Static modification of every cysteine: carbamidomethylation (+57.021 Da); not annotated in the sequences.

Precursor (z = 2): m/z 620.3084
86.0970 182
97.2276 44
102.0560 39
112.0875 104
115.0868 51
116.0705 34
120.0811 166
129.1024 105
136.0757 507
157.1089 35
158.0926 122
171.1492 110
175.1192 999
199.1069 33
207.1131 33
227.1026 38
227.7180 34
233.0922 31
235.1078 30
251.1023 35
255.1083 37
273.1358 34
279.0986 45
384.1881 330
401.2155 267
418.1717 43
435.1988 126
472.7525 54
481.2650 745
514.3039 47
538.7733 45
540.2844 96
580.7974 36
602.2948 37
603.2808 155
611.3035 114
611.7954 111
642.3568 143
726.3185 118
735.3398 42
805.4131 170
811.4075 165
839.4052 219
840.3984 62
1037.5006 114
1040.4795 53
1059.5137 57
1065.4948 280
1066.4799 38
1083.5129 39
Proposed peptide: YDRYQIPER, 0.99
PTMs: none | Molecular formula: C55H82N16O17 | Monoisotopic mass: 1238.6044 Da | Mass error: -1.7 ppm | Intensity explained: 81% | Bond coverage: 7 of 8 | Organism: Myxococcus xanthus | Neutral mass: 1238.602 Da | Order taken from the database: P7-E8
Fragment assignments: y_1+ (175.1192), y_3+ (401.2155), y_4+ (514.3039), y_5+ (642.3568), y_6+ (805.4131), y_7++ (481.2650), y_8++ (538.7733), b_2+ (279.0986), b_3+ (435.1988), b_5+ (726.3185), b_6+ (839.4052), b_8+ (1065.4948), y_1-H2O+ (157.1089), y_1-NH3+ (158.0926), y_3-NH3+ (384.1881), y_7-NH3++ (472.7525), y_8-NH3+ (1059.5137), b_3-NH3+ (418.1717), a_2+ (251.1023), a_6+ (811.4075), a_8+ (1037.5006), prec-H2O++ (611.3035), prec-NH3++ (611.7954), internal PE-CO (199.1069), internal PE (227.1026), L/I immonium (86.0970), E immonium (102.0560), R-NH3 immonium (112.0875), Y immonium (136.0757)

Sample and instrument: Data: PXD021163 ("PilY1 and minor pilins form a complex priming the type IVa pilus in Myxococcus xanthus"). Species sampled: Myxococcus xanthus DK 1622. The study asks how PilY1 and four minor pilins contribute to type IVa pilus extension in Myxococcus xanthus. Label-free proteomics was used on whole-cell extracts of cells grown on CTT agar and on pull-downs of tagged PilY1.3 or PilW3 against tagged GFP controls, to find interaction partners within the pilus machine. Sample conditions: strain: DK1622 derivative. The proteins were cleaved with trypsin. Instrument for these spectra: Q Exactive.